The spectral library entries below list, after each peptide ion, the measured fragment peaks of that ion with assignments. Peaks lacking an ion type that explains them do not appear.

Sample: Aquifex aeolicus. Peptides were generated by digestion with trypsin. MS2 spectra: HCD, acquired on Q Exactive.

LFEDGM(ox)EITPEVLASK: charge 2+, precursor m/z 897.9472
m/z:233.1649; rel:56; assignment:a2
m/z:234.1440; rel:18; assignment:y2
m/z:243.1343; rel:9; assignment:int. EI
m/z:261.1585; rel:46; assignment:b2
m/z:305.1815; rel:28; assignment:y3
m/z:326.1705; rel:15; assignment:int. PEV
m/z:392.1459; rel:10; assignment:int. FED
m/z:413.2402; rel:10; assignment:int. EVLA
m/z:418.2681; rel:23; assignment:y4
m/z:505.2281; rel:9; assignment:b4
m/z:517.3366; rel:18; assignment:y5
m/z:743.4299; rel:80; assignment:y7
m/z:838.3279; rel:11; assignment:b7
m/z:844.4769; rel:100; assignment:y8
m/z:865.9464; rel:14; assignment:p-64(2+)
m/z:957.5591; rel:37; assignment:y9
m/z:1034.4397; rel:11; assignment:b9-18
m/z:1086.6182; rel:29; assignment:y10
m/z:1290.6615; rel:25; assignment:y12
m/z:1341.6929; rel:9; assignment:y13-64
m/z:1405.6832; rel:32; assignment:y13
m/z:1534.7384; rel:10; assignment:y14
Posterior probability: 0.99